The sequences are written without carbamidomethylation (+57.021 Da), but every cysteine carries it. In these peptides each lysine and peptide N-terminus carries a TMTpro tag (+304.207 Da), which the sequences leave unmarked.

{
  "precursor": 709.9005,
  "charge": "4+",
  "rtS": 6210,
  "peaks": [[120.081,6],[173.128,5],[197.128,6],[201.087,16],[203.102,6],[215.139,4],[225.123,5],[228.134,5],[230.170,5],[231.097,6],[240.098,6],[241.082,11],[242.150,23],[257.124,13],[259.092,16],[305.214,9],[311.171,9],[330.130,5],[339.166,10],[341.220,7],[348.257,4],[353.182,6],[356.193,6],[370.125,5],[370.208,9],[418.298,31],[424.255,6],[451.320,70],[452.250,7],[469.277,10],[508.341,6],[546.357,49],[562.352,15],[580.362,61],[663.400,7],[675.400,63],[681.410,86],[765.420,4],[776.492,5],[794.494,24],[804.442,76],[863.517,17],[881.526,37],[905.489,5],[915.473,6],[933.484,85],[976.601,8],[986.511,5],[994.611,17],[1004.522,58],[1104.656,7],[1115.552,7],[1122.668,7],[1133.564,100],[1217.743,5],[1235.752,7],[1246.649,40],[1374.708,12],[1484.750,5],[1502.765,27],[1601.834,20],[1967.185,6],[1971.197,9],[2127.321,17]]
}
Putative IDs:
1. LQEEEAELQQVLQLSLTEK (0.99)
PTMs: only the fixed ones
Chemical formula: C112[13C]14H212N26[15N]4O42
Theoretical neutral mass: 2835.5726 Da
Precursor mass error: +0.1 ppm
Share of listed intensity explained: 90%
Bond coverage: 18 of 18
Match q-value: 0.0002
Taxon: Rattus norvegicus
Assigned peaks: 197.128: int(LT-H2O); 201.087: int(EA); 203.102: int(TE-CO); 215.139: int(LT); 228.134: int(QV); 231.097: int(TE); 241.082: int(EE-H2O); 242.150: int(LQ); 257.124: int(QQ); 259.092: int(EE); 305.214: intact tag; 330.130: int(EEA); 341.220: int(QVL); 356.193: int(QQV); 370.208: int(LQQ); 418.298: b1; 451.320: y1; 469.277: int(LQQV); 546.357: b2; 562.352: y2-H2O; 580.362: y2; 663.400: y3-H2O; 675.400: b3; 681.410: y3; 794.494: y4; 804.442: b4; 863.517: y5-H2O; 881.526: y5; 905.489: a5; 915.473: b5-H2O; 933.484: b5; 976.601: y6-H2O; 986.511: b6-H2O; 994.611: y6; 1004.522: b6; 1104.656: y7-H2O; 1115.552: b7-H2O; 1122.668: y7; 1133.564: b7; 1217.743: y8-H2O; 1235.752: y8; 1246.649: b8; 1374.708: b9; 1484.750: b10-H2O; 1502.765: b10; 1601.834: b11

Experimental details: The sample analysed here came from Rattus norvegicus. The sample: material: hippocampus; time: aged (70 weeks old at start); tmt mix: ethanol gavage and water gavage rats; fraction: 21. The protein sample was treated with trypsin for digestion. The instrument in this experiment was Q Exactive HF.